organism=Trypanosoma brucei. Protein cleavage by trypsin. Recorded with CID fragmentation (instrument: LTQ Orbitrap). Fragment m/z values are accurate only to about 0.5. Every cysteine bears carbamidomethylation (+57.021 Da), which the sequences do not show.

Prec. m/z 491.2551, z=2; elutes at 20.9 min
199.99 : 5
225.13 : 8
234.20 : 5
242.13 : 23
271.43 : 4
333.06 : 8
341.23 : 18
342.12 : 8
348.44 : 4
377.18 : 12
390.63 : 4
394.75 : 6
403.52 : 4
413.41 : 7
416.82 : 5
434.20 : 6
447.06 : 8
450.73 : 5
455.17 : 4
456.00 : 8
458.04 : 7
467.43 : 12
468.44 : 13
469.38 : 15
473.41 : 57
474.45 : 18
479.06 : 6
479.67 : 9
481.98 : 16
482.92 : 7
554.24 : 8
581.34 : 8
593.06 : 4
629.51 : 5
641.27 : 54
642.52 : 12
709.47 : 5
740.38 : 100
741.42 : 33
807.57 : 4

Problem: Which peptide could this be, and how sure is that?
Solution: LQVSSYER [0.99]

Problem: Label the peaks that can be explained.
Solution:
225.13  b2-NH3
242.13  b2
341.23  b3
554.24  y4
641.27  y5
740.38  y6
741.42  y6 13C

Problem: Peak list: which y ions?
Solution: y4, y5 and y6.

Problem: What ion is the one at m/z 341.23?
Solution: Ion b3 is the peak at m/z 341.23: the first 3 residues (LQV), charge 1+.

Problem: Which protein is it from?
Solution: Guanine nucleotide-binding protein-like 1 (Tb07.8P12.880, Q57TZ6), residues 208 to 215.

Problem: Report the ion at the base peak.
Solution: That peak, m/z 740.38, is y6: the last 6 residues (VSSYER), charge 1+.